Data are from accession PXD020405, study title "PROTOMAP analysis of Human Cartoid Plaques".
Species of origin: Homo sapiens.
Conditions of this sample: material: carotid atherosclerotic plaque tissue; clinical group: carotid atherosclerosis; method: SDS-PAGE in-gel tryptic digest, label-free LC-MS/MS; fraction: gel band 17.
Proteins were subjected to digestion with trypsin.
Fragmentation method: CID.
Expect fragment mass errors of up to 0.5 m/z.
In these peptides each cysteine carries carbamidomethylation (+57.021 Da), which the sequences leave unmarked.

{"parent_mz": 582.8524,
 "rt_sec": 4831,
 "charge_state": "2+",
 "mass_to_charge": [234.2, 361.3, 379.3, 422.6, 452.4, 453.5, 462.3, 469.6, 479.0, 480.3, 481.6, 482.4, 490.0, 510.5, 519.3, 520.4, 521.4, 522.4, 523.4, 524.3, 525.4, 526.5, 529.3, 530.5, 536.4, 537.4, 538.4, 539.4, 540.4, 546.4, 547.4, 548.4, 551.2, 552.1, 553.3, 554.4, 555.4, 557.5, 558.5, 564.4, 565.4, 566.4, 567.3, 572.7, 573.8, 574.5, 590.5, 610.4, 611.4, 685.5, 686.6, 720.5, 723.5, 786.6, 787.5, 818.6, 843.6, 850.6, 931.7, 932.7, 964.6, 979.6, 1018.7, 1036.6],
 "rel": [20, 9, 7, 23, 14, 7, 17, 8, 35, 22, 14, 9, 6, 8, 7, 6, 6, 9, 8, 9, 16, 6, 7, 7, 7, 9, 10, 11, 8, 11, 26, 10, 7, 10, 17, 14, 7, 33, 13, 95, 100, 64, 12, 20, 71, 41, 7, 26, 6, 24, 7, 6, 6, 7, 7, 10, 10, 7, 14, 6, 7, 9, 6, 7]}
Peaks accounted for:
* 234.2 = y(2) +SK
* 557.5 = y(5) +PLI
* 685.5 = y(6) +K
* 786.6 = y(7) +T
* 843.6 = y(8) +G
* 422.6 = y(8) 2+
* 479.0 = y(9) 2+ +I
* 379.3 = b(4)
* 818.6 = b(8)
* 931.7 = b(9) +I
* 1018.7 = b(10) +S
* 539.4 = y(5)-H2O
* 1036.6 = y(10)-NH3
* 361.3 = b(4)-H2O
* 462.3 = b(5)-H2O
* 590.5 = b(6)-H2O
* 573.8 = parent-H2O 2+
* 558.5 = y(5) isotope
* 686.6 = y(6) isotope
* 932.7 = b(9) isotope
Putative IDs:
1. (pyro)-QPIGTKPLISK - very strong
Modified residues: cyclisation to pyroglutamate on the N-terminus
Formula: C54H93N13O15
Mass error: -1.0 ppm
Bonds covered: 8 of 10
Taxon: Homo sapiens
Observed mass: 1163.690 Da